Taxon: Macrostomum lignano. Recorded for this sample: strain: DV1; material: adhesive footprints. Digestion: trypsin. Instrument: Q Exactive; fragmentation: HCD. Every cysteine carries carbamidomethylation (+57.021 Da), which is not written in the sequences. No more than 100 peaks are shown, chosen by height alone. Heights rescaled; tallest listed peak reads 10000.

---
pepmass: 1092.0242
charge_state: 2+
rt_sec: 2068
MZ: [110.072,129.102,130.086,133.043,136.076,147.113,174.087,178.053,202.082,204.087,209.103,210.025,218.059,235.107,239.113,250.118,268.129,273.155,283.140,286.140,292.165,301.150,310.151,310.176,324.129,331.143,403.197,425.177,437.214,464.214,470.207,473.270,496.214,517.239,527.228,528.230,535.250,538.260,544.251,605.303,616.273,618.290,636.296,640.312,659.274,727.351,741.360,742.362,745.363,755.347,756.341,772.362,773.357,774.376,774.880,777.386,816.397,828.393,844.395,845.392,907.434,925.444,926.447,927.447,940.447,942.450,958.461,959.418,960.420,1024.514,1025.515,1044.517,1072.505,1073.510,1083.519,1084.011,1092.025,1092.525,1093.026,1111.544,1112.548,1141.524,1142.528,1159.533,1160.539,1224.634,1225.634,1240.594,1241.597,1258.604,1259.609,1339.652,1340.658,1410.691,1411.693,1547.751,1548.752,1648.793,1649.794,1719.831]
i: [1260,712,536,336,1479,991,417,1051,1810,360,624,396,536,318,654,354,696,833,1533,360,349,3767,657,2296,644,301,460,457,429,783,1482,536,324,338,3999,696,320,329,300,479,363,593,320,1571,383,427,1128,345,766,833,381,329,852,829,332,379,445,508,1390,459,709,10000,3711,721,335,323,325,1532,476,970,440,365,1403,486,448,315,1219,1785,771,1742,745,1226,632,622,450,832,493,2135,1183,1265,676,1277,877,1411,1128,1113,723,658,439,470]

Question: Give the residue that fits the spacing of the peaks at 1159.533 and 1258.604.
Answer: Between the peaks lies a gap of 99.071, matching valine (V), for which the residue mass is 99.068.

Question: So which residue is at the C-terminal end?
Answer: K, lysine.

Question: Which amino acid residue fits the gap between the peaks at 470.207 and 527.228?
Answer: The step is 57.021; glycine (G) has residue mass 57.021 and matches it.

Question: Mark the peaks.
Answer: 147.113: y1+ +K, 310.176: y2+ +Y, 470.207: y3+ +C, 527.228: y4+ +G, 640.312: y5+ +L, 741.360: y6+ +T, 828.393: y7+ +S, 925.444: y8+ +P, 1024.514: y9+ +V, 1111.544: y10+ +S, 1224.634: y11+ +I, 1339.652: y12+ +D, 1410.691: y13+ +A, 1547.751: y14+ +H, 774.376: y14++, 1648.793: y15+ +T, 1719.831: y16+ +A, 202.082: b2+ +NS, 301.150: b3+ +V, 464.214: b4+ +Y, 535.250: b5+ +A, 636.296: b6+ +T, 773.357: b7+ +H, 844.395: b8+ +A, 959.418: b9+ +D, 1072.505: b10+ +I, 1159.533: b11+ +S, 1258.604: b12+ +V, 129.102: y1-H2O+, 130.086: y1-NH3+, 292.165: y2-H2O+, 907.434: y8-H2O+, 816.397: y15-NH3++, 283.140: b3-H2O+, 517.239: b5-H2O+, 618.290: b6-H2O+, 755.347: b7-H2O+, 1141.524: b11-H2O+, 1240.594: b12-H2O+, 174.087: a2+, 273.155: a3+, 745.363: a7+, 1044.517: a10+, 1083.519: precursor-NH3++, 1092.025: precursor++, 209.103: int(HA), 218.059: int(GC), 235.107: int(YA), 239.113: int(TH), 268.129: int(PST-H2O), 286.140: int(PST), 310.151: int(ATH), 324.129: int(HAD), 331.143: int(LGC), 425.177: int(THAD), 437.214: int(HADI), 616.273: int(PSTLGC), 110.072: immonium H, 133.043: immonium C(cam), 136.076: immonium Y, 528.230: y4+ iso1, 742.362: y6+ iso1, 774.880: y14++ iso1, 845.392: b8+ iso1, 926.447: y8+ iso1, 927.447: y8+ iso2, 960.420: b9+ iso1, 1025.515: y9+ iso1, 1073.510: b10+ iso1, 1084.011: precursor-NH3++ iso1, 1092.525: precursor++ iso1, 1093.026: precursor++ iso2, 1112.548: y10+ iso1, 1142.528: b11-H2O+ iso1, 1160.539: b11+ iso1, 1225.634: y11+ iso1, 1241.597: b12-H2O+ iso1, 1259.609: b12+ iso1, 1340.658: y12+ iso1, 1411.693: y13+ iso1, 1548.752: y14+ iso1, 1649.794: y15+ iso1

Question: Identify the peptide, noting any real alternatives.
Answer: NSVYATHADISVPSTLGCYK
Est. probability: 99%